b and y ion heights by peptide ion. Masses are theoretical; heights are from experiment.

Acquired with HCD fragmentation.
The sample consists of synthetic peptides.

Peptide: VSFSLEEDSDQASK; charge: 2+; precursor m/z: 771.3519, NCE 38
147.113 (226) (y1+)
187.108 (665) (b2+)
234.145 (466) (y2+)
305.182 (507) (y3+)
334.176 (163) (b3+)
421.208 (186) (b4+)
433.241 (620) (y4+)
548.267 (339) (y5+)
635.299 (721) (y6+)
750.326 (604) (y7+)
879.369 (738) (y8+)
1008.412 (1000) (y9+)
1121.496 (439) (y10+)
1208.528 (380) (y11+)

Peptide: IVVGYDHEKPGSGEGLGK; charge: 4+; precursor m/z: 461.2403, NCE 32
147.113 (167) (y1+)
204.134 (221) (y2+)
213.160 (249) (b2+)
317.218 (32) (y3+)
374.240 (115) (y4+)
399.207 (73) (y12+++)
399.208 (73) (b11+++)
401.209 (244) (y9++)
437.549 (82) (y13+++)
465.256 (25) (y10++)
491.904 (146) (y14+++)
503.282 (30) (y5+)
510.911 (552) (y15+++)
529.777 (24) (y11++)
543.934 (695) (y16+++)
560.304 (69) (y6+)
576.957 (54) (y17+++)
598.307 (306) (y12++)
598.309 (306) (b11++)
647.336 (116) (y7+)
647.340 (116) (b6+)
655.820 (224) (y13++)
704.357 (121) (y8+)
737.352 (150) (y14++)
765.863 (1000) (y15++)
801.410 (464) (y9+)
815.397 (147) (y16++)
929.505 (97) (y10+)
1058.548 (38) (y11+)

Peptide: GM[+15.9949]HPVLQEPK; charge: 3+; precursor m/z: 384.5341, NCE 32
147.113 (298) (y1+)
244.166 (1000) (y2+)
342.123 (225) (b3+)
373.208 (45) (y3+)
405.740 (52) (y7++)
501.267 (179) (y4+)
538.244 (310) (b5+)
614.351 (186) (y5+)
651.328 (54) (b6+)
713.419 (35) (y6+)
810.472 (48) (y7+)

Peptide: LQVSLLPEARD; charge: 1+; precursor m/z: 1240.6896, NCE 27
242.150 (79) (b2+)
361.183 (1000) (y3+)
428.250 (87) (b4+)
541.334 (206) (b5+)
587.278 (385) (y5+)
654.419 (224) (b6+)
700.362 (179) (y6+)
880.514 (68) (b8+)
900.479 (85) (y8+)
999.547 (125) (y9+)
1107.652 (862) (b10+)

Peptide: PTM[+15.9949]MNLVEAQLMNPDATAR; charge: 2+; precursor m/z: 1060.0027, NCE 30
175.119 (123) (y1+)
199.108 (103) (b2+)
346.143 (177) (b3+)
418.241 (158) (y4+)
477.184 (152) (b4+)
630.321 (449) (y6+)
704.311 (199) (b6+)
744.363 (359) (y7+)
875.404 (285) (y8+)
988.488 (215) (y9+)
1116.547 (171) (y10+)
1187.584 (689) (y11+)
1316.626 (1000) (y12+)
1415.695 (659) (y13+)
1528.779 (154) (y14+)
1642.822 (153) (y15+)

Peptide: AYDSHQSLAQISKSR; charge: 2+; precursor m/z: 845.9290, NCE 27
175.119 (89) (y1+)
262.151 (168) (y2+)
390.246 (62) (y3+)
477.278 (355) (y4+)
574.226 (261) (b5+)
590.362 (203) (y5+)
627.849 (440) (y11++)
671.365 (1000) (y12++)
702.284 (545) (b6+)
718.421 (236) (y6+)
728.879 (352) (y13++)
789.316 (156) (b7+)
789.458 (448) (y7+)
902.542 (195) (y8+)
973.437 (83) (b9+)
989.574 (875) (y9+)
1101.496 (92) (b10+)
1117.632 (618) (y10+)
1214.580 (187) (b11+)

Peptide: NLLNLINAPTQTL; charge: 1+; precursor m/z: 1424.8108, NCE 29
132.102 (7) (y1+)
228.134 (149) (b2+)
341.218 (265) (b3+)
361.208 (65) (y3+)
455.261 (292) (b4+)
462.256 (21) (y4+)
559.309 (1000) (y5+)
568.345 (520) (b5+)
630.346 (394) (y6+)
681.429 (168) (b6+)
744.389 (185) (y7+)
795.472 (75) (b7+)
857.473 (65) (y8+)
866.509 (765) (b8+)
963.562 (10) (b9+)
970.557 (20) (y9+)
1064.610 (12) (b10+)
1084.600 (19) (y10+)
1192.668 (22) (b11+)
1197.684 (7) (y11+)
1293.716 (26) (b12+)

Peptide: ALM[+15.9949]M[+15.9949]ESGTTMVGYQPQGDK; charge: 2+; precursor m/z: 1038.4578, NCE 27
147.113 (16) (y1+)
319.161 (100) (y3+)
332.164 (128) (b3+)
479.199 (67) (b4+)
544.273 (1000) (y5+)
608.242 (98) (b5+)
672.331 (112) (y6+)
695.274 (66) (b6+)
835.394 (86) (y7+)
892.416 (643) (y8+)
946.397 (72) (y17++)
991.484 (211) (y9+)
1085.431 (43) (b10+)
1122.525 (144) (y10+)
1184.500 (82) (b11+)
1223.573 (148) (y11+)
1324.620 (60) (y12+)
1381.642 (199) (y13+)
1404.584 (50) (b13+)
1468.674 (203) (y14+)
1532.643 (49) (b14+)
1597.716 (66) (y15+)
1744.752 (49) (y16+)

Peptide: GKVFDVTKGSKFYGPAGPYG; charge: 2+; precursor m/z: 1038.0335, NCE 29
186.124 (546) (b2+)
239.103 (157) (y2+)
285.192 (387) (b3+)
336.155 (1000) (y3+)
393.177 (684) (y4+)
432.261 (203) (b4+)
547.287 (465) (b5+)
561.267 (974) (y6+)
618.288 (836) (y7+)
646.356 (480) (b6+)
729.393 (119) (b13++)
747.404 (178) (b7+)
781.352 (268) (y8+)
841.949 (376) (b16++)
870.459 (392) (b17++)
875.499 (278) (b8+)
895.941 (183) (y17++)
932.520 (138) (b9+)
945.475 (154) (y18++)
1000.517 (253) (b19++)
1056.515 (139) (y10+)
1147.647 (223) (b11+)
1200.568 (466) (y12+)
1294.715 (112) (b12+)
1328.663 (353) (y13+)
1429.711 (433) (y14+)
1457.779 (343) (b13+)
1514.800 (313) (b14+)
1528.779 (93) (y15+)
1643.806 (105) (y16+)